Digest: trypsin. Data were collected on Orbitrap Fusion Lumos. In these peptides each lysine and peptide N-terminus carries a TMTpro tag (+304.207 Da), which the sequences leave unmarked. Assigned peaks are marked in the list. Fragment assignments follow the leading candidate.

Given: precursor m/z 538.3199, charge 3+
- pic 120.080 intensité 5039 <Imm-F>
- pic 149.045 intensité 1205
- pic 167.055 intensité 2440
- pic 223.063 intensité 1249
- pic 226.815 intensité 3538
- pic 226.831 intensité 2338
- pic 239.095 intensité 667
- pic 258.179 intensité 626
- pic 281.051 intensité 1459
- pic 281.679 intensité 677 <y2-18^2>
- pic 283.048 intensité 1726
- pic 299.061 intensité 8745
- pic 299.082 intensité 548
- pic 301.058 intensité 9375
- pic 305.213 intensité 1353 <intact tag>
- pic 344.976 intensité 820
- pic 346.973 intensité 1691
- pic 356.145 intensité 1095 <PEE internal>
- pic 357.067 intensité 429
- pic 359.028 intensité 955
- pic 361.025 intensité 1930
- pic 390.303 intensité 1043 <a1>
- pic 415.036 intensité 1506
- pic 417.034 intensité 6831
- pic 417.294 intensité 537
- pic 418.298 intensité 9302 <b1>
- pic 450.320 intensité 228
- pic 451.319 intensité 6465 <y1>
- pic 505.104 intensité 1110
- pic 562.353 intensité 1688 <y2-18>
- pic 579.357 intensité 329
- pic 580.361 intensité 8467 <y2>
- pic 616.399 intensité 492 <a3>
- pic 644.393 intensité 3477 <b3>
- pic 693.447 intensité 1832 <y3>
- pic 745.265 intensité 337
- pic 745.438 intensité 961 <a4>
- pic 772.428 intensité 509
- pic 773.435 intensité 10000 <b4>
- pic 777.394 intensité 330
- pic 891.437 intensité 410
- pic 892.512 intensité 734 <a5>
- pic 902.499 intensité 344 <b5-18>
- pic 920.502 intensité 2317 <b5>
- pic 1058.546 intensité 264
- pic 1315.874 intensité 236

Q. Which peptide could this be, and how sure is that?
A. LPEEFLEK
P(correct): 99%

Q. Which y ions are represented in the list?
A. y1, y2 and y3.

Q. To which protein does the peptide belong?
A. Uncharacterized protein (Bd3774, Q6MGZ1), residues 109 to 116.